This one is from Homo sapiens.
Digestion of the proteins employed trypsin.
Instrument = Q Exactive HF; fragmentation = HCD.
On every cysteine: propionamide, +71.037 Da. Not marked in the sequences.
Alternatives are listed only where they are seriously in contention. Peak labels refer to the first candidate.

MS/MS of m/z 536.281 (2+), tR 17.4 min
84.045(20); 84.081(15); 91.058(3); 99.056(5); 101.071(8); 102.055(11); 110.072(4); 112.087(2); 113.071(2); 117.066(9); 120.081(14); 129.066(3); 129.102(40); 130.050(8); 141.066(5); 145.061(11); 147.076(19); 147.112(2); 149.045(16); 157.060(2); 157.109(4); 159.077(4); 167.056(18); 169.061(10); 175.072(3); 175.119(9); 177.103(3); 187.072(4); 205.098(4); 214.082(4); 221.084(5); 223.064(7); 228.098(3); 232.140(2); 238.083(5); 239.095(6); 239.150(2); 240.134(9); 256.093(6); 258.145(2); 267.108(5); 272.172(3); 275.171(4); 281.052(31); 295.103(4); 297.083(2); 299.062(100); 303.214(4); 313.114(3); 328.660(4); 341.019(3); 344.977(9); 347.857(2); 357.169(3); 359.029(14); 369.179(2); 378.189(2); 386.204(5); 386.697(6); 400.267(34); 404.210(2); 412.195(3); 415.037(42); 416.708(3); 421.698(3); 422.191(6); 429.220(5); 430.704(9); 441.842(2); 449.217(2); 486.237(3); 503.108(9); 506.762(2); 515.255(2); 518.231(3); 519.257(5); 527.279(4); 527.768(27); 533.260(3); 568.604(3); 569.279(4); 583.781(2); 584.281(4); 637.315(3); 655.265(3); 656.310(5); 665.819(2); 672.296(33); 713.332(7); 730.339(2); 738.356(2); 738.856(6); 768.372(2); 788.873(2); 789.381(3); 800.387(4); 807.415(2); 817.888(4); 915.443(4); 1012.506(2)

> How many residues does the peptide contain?
The peptide is 9 residues long.

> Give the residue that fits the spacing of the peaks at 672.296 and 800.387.
The distance between the peaks is 128.091, which fits the residue mass of lysine (K), 128.095.

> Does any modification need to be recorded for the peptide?
No modification to report.

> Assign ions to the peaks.
mz,ion
175.119,y1 +R
272.172,y2 +P
400.267,y3 +K
258.145,y4++ +D
915.443,y8
486.237,b4
672.296,b6 +AD
800.387,b7 +K
449.217,b8++ +P
157.109,y1-H2O
655.265,b6-NH3
527.279,precursor-H2O++
527.768,precursor-NH3++
84.045,imm E-H2O
84.081,imm K-NH3
102.055,imm E
112.087,imm R-NH3

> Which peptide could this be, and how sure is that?
REAEADKPR (98%)

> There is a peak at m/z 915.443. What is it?
m/z 915.443 represents y8, namely the last 8 residues (EAEADKPR), charge 1+.